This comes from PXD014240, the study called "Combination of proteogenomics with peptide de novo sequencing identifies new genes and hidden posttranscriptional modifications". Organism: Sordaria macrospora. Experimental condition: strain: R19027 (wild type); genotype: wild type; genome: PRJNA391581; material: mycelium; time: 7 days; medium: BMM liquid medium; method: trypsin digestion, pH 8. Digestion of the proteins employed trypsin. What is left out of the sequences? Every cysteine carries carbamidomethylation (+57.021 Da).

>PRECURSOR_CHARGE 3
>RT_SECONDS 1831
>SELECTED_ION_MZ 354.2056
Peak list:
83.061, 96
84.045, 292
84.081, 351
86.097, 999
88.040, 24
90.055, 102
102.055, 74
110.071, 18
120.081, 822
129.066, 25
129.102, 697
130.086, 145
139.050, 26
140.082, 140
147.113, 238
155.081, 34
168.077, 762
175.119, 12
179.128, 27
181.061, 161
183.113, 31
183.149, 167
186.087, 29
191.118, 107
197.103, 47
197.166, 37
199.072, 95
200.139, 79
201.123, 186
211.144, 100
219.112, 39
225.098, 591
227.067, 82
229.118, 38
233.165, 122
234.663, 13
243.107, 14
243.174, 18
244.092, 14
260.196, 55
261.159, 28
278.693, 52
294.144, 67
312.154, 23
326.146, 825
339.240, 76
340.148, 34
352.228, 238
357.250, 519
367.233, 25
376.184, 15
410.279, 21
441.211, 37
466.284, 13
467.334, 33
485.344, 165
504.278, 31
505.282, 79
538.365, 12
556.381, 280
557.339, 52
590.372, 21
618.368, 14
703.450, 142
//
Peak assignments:
147.113,y1 +K
260.196,y2 +I
357.250,y3 +P
179.128,y3++
485.344,y4 +K
243.174,y4++
556.381,y5 +A
278.693,y5++
703.450,y6 +F
352.228,y6++
466.284,y8++ +DL
129.102,y1-H2O
130.086,y1-NH3
339.240,y3-H2O
467.334,y4-H2O
234.663,y4-NH3++
227.067,b2-H2O
340.148,b3-H2O
102.055,a1
183.149,internal PI-CO
191.118,internal FA-CO
200.139,internal AK
201.123,internal DL-CO
211.144,internal PI
219.112,internal FA
229.118,internal DL
233.165,internal LF-CO
261.159,internal LF
376.184,internal DLF
410.279,internal AKPI
84.045,imm. E-H2O
84.081,imm. K-NH3
86.097,imm. L/I
88.040,imm. D
120.081,imm. F
Putative peptide: EDLFAKPIK (prob. 99%)
Mass error: -1.4 ppm; Explained intensity: 65%; Backbone bonds with an ion: 7 of 8; Source protein: ABM domain-containing protein (SMACR_08212, A0A8S8ZF44); Residues: 84-92; Neutral mass: 1059.595 Da; Residues the ladder does not order: D2-L3